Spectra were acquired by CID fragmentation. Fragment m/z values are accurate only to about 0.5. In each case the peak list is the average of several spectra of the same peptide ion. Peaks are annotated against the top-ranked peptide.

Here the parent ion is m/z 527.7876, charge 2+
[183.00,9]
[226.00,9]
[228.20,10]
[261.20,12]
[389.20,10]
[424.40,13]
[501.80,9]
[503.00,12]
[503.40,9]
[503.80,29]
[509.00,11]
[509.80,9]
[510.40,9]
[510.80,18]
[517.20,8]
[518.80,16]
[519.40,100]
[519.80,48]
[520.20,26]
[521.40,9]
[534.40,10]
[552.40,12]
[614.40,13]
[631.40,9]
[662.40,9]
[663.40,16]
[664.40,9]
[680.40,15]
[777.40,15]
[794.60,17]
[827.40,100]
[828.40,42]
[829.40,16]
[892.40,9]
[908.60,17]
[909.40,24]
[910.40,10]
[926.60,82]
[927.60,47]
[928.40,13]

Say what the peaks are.
261.20 = y(2), 424.40 = y(3), 552.40 = y(4), 680.40 = y(5), 827.40 = y(6), 926.60 = y(7), 228.20 = b(2), 503.40 = b(4), 631.40 = b(5), 794.60 = b(6), 908.60 = b(7), 663.40 = y(5)-NH3, 614.40 = b(5)-NH3, 518.80 = precursor-H2O^2, 664.40 = y(5)-NH3+i, 828.40 = y(6)+i, 927.60 = y(7)+i

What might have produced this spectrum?
KVFQQYNK 99%

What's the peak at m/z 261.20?
m/z 261.20 is labelled y(2), which refers to the last 2 residues (NK), charge 1+.

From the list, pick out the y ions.
y2, y3, y4, y5, y6 and y7.

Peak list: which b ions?
b2, b4, b5, b6 and b7.